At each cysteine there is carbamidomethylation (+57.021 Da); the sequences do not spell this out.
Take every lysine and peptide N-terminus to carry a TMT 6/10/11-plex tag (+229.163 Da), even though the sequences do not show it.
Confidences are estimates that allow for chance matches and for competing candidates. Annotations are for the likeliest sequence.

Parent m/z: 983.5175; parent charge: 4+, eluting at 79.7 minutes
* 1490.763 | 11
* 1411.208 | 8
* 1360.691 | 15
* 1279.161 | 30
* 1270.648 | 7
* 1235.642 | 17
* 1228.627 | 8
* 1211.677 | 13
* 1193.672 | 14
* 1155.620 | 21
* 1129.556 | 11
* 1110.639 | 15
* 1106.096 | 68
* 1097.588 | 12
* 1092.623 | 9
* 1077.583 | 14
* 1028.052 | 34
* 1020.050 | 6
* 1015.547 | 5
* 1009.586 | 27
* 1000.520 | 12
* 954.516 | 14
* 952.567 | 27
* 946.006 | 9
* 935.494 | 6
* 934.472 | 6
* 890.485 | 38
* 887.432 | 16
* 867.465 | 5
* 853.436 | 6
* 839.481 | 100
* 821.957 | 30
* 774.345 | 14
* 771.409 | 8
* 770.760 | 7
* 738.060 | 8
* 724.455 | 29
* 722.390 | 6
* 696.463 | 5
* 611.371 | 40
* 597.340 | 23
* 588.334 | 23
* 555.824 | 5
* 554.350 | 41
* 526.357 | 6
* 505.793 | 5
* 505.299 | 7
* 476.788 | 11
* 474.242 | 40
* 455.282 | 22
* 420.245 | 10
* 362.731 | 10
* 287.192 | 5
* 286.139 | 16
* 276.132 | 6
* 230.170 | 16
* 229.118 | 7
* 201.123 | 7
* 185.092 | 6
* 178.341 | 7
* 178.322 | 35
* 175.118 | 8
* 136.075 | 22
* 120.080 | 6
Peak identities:
m/z 839.481: b7+
m/z 1106.096: y18++
m/z 554.350: b4+
m/z 611.371: b5+
m/z 474.242: y4+
m/z 890.485: y14++
m/z 1028.052: y16++
m/z 821.957: y13++
m/z 1279.161: y21++
m/z 724.455: b6+
m/z 952.567: b8+
m/z 1009.586: b9+
m/z 136.075: immonium Y
m/z 455.282: b3+
m/z 1155.620: y19++
m/z 1235.642: y20++
m/z 286.139: int(GID)
m/z 887.432: y8+
m/z 230.170: tag ion
m/z 1110.639: b10+
m/z 1360.691: y22++
m/z 1193.672: b11-H2O+
m/z 1077.583: y17++
m/z 774.345: y7+
m/z 954.516: y15++
m/z 1211.677: b11+
m/z 1000.520: y9+
m/z 1097.588: y18-NH3++
m/z 1129.556: y10+
m/z 946.006: y15-NH3++
m/z 1092.623: b10-H2O+
m/z 175.118: y1+
m/z 1411.208: y23++
m/z 1228.627: y11+
m/z 1270.648: y21-NH3++
m/z 201.123: int(ID-CO)
m/z 770.760: y19+++
m/z 229.118: int(ID)
m/z 526.357: a4+
m/z 276.132: int(FQ)
m/z 120.080: immonium F
m/z 1015.547: b25+++
m/z 696.463: a6+
m/z 287.192: b1+
Best match: GPAVGIDLGTTYSCVGVFQHGKVEIIANDQGNR
Estimated probability: 99%
Calculated mass: 3930.0464 Da
Mass error: -1.4 ppm
Bond coverage: 26 of 32
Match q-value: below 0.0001
Source protein: Heat shock cognate 71 kDa protein (HSPA8, P11142)
Residues: 4-36
Organism: Homo sapiens

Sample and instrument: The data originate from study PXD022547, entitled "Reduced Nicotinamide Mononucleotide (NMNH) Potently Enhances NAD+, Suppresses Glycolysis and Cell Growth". The sample under study is from Homo sapiens. Recorded for this sample: material: cultured cells. For digestion, trypsin was used. The instrument in this experiment was Orbitrap Fusion Lumos; ions were fragmented by HCD.